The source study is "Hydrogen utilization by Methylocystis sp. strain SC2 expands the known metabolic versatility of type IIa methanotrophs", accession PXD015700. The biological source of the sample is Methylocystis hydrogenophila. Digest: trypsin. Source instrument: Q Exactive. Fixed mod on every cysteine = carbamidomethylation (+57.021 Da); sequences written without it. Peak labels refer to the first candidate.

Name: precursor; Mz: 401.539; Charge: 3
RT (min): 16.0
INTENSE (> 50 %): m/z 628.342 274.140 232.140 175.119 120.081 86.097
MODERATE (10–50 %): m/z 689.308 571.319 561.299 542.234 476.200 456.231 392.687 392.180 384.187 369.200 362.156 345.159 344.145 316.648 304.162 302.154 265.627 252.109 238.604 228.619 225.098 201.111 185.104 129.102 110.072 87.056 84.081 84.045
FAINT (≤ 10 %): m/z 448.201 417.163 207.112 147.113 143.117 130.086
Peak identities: y1 +R at 175.119 | y2 +E at 304.162 | y3++ +P at 201.111 | y5 +GL at 571.319 | y6 +G at 628.342 | b2 +SH at 225.098 | b3 +H at 362.156 | b4 +N at 476.200 | b4++ at 238.604 | b6++ +VG at 316.648 | b7 +G at 689.308 | b7++ at 345.159 | y3-NH3 at 384.187 | b3-H2O at 344.145 | int HN at 252.109 | imm E-H2O at 84.045 | imm L/I at 86.097 | imm N at 87.056 | imm H at 110.072
Top candidate: SHHNVGGLPER (0.99)
Molecular formula: C50H79N19O16
Calculated mass: 1201.5952 Da
Matched intensity: 52%
Bond coverage: 9 of 10
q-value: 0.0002
Measured neutral mass: 1201.595 Da